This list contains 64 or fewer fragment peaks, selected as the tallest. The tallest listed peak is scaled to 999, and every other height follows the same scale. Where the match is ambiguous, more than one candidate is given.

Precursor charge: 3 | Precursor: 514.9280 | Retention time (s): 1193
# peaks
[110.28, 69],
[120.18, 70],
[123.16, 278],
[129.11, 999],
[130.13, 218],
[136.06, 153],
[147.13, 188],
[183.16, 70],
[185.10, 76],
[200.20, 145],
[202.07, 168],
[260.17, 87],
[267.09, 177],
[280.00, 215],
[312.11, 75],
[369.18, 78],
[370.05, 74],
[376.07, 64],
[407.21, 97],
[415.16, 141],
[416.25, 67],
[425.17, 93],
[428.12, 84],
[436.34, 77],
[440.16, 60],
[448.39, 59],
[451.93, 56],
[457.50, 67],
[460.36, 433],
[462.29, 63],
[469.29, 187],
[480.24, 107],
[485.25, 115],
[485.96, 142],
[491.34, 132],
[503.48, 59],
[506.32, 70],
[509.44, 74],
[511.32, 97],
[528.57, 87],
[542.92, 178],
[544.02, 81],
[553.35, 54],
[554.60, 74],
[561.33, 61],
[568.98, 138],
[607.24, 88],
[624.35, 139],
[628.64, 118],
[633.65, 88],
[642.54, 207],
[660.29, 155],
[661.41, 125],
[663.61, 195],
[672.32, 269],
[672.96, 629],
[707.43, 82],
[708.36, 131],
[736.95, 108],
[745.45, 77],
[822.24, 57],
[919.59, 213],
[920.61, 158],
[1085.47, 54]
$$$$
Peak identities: 129.11 is y1-H2O or b3^2, 460.36 is y7^2, 672.32 is y11^2, 919.59 is y7, 642.54 is b11^2, 147.13 is y1, 469.29 is b5-H2O, 920.61 is y7 M+1, 136.06 is immonium Y, 200.20 is b2, 624.35 is b6, 568.98 is b10^2, 491.34 is b9-H2O^2 or y12^3, 407.21 is y3, 260.17 is y2, 707.43 is y5, 183.16 is b2-NH3, 120.18 is immonium F, 110.28 is immonium H
What it could be: {"AKGTEHPDYHFIK": 0.99}
Theoretical neutral mass: 1541.7627 Da
Matched intensity: 42%
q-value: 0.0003
Species: Methylorubrum extorquens
Measured neutral mass: 1541.762 Da

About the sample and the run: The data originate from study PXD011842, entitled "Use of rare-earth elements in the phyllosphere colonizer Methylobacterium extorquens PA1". The specimen is from Methylorubrum extorquens PA1. Experimental condition: strain: PA1; material: bacterial cells. Peptides were produced with trypsin as the protease. MS2 spectra: HCD, acquired on Orbitrap Fusion. Fragment tolerance: 0.5 m/z.